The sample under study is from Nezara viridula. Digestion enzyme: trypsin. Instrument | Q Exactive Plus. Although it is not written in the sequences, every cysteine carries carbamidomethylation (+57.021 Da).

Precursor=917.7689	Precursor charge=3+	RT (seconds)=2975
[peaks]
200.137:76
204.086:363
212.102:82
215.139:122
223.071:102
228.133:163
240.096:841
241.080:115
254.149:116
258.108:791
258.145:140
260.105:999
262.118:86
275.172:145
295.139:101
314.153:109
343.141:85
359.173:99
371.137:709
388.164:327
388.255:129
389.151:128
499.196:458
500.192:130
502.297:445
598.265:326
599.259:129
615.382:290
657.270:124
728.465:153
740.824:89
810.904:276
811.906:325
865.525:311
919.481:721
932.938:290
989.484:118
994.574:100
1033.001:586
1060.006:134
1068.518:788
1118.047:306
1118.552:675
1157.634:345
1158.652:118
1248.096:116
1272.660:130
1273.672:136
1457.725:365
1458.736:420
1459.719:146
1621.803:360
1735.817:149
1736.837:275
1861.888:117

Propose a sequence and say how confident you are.
EQMQVASLEDYGQDYEHLLNLQK [99%]

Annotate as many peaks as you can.
y2 275.172, y3 388.255, y4 502.297, y5 615.382, y6 728.465, y7 865.525, y8 994.574, y9 1157.634, y10 1272.660, y12 1457.725, y13²⁺ 810.904, y14 1735.817, y15²⁺ 932.938, y16²⁺ 989.484, y17²⁺ 1033.001, y18²⁺ 1068.518, y19²⁺ 1118.047, b2 258.108, b3 389.151, y2-NH3 258.145, y18-NH3²⁺ 1060.006, b2-H2O 240.096, b2-NH3 241.080, b3-H2O 371.137, b4-H2O 499.196, b5-H2O 598.265, int QV-CO 200.137, int QV 228.133, int QM 260.105, int MQV 359.173, int QMQ 388.164, y19²⁺ isotope 1118.552, y10 isotope 1273.672, y12 isotope 1458.736

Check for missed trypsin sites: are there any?
No, none.